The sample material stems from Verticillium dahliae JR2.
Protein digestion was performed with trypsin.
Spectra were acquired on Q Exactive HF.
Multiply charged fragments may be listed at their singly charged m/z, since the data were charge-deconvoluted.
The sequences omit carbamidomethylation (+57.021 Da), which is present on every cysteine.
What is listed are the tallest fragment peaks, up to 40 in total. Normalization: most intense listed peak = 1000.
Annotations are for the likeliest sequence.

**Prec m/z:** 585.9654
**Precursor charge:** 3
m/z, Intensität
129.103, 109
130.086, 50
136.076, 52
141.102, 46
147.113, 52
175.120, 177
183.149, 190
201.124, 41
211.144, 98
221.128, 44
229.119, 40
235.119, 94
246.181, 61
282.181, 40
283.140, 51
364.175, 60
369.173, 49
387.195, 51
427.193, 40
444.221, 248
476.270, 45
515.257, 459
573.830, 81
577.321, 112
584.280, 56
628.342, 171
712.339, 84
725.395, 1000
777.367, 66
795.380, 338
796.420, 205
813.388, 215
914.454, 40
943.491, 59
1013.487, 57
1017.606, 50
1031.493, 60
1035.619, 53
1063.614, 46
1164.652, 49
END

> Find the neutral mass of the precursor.
Multiplying (m/z − 1.00728) by 3 gives a neutral mass of 1754.874 Da.

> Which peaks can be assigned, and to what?
725.395 y7, 515.257 y5, 795.380 b7-H2O, 444.221 y4, 813.388 b7, 796.420 y8, 183.149 int(PL-CO), 175.120 y1, 628.342 y6, 211.144 int(PL), 235.119 b2, 712.339 b6, 364.175 b3-H2O, 1031.493 b9, 943.491 y9, 1013.487 b9-H2O, 584.280 b5, 387.195 y3, 427.193 y4-NH3, 282.181 int(APL)

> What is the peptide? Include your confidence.
1. HPFTTQTFAPLAGPDR	near certain, 99%

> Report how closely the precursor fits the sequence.
Taking 585.9653 as the calculated m/z, the error equals +0.2 ppm.